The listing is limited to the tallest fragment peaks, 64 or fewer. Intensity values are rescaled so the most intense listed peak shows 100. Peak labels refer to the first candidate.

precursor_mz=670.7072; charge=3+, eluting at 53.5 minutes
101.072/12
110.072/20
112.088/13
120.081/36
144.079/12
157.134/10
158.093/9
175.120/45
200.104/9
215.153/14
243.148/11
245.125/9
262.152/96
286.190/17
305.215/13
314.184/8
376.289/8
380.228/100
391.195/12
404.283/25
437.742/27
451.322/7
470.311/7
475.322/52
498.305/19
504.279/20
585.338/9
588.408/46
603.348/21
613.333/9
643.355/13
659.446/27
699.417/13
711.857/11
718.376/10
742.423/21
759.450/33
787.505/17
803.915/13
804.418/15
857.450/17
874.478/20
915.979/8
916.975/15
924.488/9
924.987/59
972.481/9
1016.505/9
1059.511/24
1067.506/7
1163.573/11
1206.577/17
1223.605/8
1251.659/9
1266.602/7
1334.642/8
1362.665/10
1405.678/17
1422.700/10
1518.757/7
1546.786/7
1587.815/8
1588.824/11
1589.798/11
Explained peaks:
175.120 y(1) +R
262.152 y(2) +S
391.195 y(3) +E
504.279 y(4) +L
759.450 y(6) +VR
380.228 y(6)++
874.478 y(7) +D
437.742 y(7)++
1223.605 y(10) +FSD
1422.700 y(12) +AQ
711.857 y(12)++
803.915 y(14)++ +AI
404.283 b(1) +(+304.21)-V
475.322 b(2) +A
588.408 b(3) +I
659.446 b(4) +A
787.505 b(5) +Q
1251.659 b(9)
158.093 y(1)-NH3
245.125 y(2)-NH3
643.355 y(5)-NH3
742.423 y(6)-NH3
857.450 y(7)-NH3
972.481 y(8)-NH3
1059.511 y(9)-NH3
1206.577 y(10)-NH3
1334.642 y(11)-NH3
1405.678 y(12)-NH3
1518.757 y(13)-NH3
1588.824 y(14)-H2O
1589.798 y(14)-NH3
376.289 a(1)
200.104 internal AQ
498.305 internal VRLE
101.072 imm. Q
112.088 imm. R-NH3
120.081 imm. F
305.215 cleaved tag
804.418 y(14)++ iso1
Possible identities: {"(+304.21)-VAIAQFSDDVRLESR": "almost certain"}
Modified residues: a TMTpro tag on the N-terminus
Calculated mass: 2009.0866 Da
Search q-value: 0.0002
Protein match: Collagen alpha-3(VI) chain (Col6a3, E9PWQ3)
Taxon: Mus musculus
Observed mass: 2009.100 Da
Order not shown by the fragments: F6-D8, V10-R11

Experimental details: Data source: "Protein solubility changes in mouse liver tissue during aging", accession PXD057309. The sample analysed here came from Mus musculus. Experimental condition: run type: fraction series; material: liver; fraction: 40. Protease: trypsin. Instrument = Orbitrap Exploris 480; fragmentation = HCD.